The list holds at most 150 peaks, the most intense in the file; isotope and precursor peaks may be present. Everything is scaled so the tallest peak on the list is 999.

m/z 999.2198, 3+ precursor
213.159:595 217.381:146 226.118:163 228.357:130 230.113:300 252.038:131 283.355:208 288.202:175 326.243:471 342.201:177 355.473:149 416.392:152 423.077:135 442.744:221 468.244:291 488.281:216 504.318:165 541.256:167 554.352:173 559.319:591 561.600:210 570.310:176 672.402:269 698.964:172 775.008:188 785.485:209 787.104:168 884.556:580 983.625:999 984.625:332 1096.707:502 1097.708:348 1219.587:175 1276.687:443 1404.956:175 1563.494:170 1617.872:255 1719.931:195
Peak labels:
488.281,y4
559.319,y5 +A
672.402,y6 +L
785.485,y7 +L
884.556,y8 +V
983.625,y9 +V
1096.707,y10 +I
213.159,b2 +VI
326.243,b3 +L
554.352,b5 +LD
342.201,internal LLD
984.625,y9 iso1
1097.708,y10 iso1
Sequences that fit:
1. VILLDEPTTGLDSMTANQIVVLLAELAR, probability 90%
Modified residues: none | Molecular formula: C132H227N33O43S | Calculated monoisotopic mass: 2994.6311 Da | Mass error: +2.2 ppm | Bonds covered: 10 of 27 | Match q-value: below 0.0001 | Source protein: ATP-binding cassette sub-family G member 5 (abcg5, A0A8C4I6M4) | Residues: 226-253 | Species: Dicentrarchus labrax | Neutral mass: 2994.638 Da

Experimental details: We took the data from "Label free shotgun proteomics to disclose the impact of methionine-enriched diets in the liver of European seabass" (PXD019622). The sample was prepared from Dicentrarchus labrax. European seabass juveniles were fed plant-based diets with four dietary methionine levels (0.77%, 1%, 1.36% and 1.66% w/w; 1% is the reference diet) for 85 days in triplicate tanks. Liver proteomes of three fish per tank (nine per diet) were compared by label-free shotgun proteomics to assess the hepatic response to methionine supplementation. Conditions of this sample: material: liver; time: 85 days of feeding. Protease for the digest: trypsin. Measurements were performed with Q Exactive as the instrument.